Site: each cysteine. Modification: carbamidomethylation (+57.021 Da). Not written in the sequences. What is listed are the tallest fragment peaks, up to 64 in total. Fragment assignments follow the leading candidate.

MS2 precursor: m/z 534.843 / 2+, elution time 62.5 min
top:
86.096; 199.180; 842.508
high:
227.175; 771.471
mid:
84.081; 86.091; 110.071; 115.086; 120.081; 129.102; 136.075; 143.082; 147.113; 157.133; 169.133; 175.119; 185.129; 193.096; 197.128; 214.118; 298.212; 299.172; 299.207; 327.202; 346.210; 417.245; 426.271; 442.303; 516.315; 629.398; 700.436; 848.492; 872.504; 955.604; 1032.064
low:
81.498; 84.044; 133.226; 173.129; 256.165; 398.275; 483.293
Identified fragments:
147.113,y1 +K
346.210,y3 +QA
417.245,y4 +A
516.315,y5 +V
629.398,y6 +L
700.436,y7 +A
771.471,y8 +A
842.508,y9 +A
955.604,y10 +L
227.175,b2 +LL
298.212,b3 +A
129.102,y1-H2O
199.180,a2
115.086,int(AA-CO)
143.082,int(AA)
157.133,int(LA-CO)
185.129,int(LA)
214.118,int(AAA)
256.165,int(LAA)
299.172,int(VAQ)
327.202,int(LAAA)
84.044,Q-NH3 immonium
84.081,K-NH3 immonium
86.096,L/I immonium
Putative IDs: {"LLAAALVAQAK": "very high"}
Chemical formula: C49H89N13O13
Theoretical neutral mass: 1067.6703 Da
Share of listed intensity explained: 78%
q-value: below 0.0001
Source protein: RNA recognition motif-containing protein (TGME49_292200, S8GI49)
Protein positions: 694-704
Observed mass: 1067.671 Da

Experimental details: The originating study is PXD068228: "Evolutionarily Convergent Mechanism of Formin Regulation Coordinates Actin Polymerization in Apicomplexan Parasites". Sample organism: Toxoplasma gondii ME49. Conditions of this sample: strain: ME49; extract: in-gel tryptic digest. Protease: trypsin. The instrument used was Orbitrap Eclipse.